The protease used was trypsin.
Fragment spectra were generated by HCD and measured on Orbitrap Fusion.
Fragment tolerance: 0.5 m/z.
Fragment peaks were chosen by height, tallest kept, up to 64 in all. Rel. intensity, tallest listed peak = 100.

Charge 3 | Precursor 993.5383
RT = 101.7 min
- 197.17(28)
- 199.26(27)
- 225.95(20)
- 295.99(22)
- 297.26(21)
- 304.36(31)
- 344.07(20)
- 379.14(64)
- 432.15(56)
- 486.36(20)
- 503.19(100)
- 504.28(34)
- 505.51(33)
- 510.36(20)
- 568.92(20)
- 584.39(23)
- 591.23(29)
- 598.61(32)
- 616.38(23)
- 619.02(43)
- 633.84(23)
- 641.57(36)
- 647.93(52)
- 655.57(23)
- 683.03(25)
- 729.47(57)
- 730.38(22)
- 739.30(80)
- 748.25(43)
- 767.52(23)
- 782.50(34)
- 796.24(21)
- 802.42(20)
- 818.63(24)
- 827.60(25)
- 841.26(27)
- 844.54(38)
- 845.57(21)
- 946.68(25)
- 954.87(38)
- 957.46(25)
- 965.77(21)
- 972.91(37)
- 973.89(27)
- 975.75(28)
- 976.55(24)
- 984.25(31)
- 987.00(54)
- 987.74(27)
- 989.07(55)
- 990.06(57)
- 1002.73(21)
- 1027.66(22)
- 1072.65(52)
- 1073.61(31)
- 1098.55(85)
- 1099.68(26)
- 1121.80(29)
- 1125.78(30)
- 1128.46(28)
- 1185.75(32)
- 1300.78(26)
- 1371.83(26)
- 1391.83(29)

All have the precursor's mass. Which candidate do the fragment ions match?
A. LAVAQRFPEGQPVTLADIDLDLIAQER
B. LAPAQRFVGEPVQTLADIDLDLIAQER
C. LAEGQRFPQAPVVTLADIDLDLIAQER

Answer C: LAEGQRFPQAPVVTLADIDLDLIAQER.

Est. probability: 0.99
Peak annotations:
304.36: y(2)
432.15: y(3)
486.36: y(4)-17
503.19: y(4)
504.28: y(4) 13C
598.61: b(11)^2
616.38: y(5)
647.93: b(12)^2
655.57: b(6)
729.47: y(6)
730.38: y(6) 13C
748.25: b(14)^2
802.42: b(7)
827.60: y(22)^3 or y(7)-17
844.54: y(7)
845.57: y(7) 13C
957.46: y(8)
987.74: precursor-18^3
1002.73: b(19)-18^2
1027.66: b(9)
1072.65: y(9)
1073.61: y(9) 13C
1098.55: b(10)
1099.68: b(10) 13C
1125.78: b(21)^2
1185.75: y(10)
1300.78: y(11)
1371.83: y(12)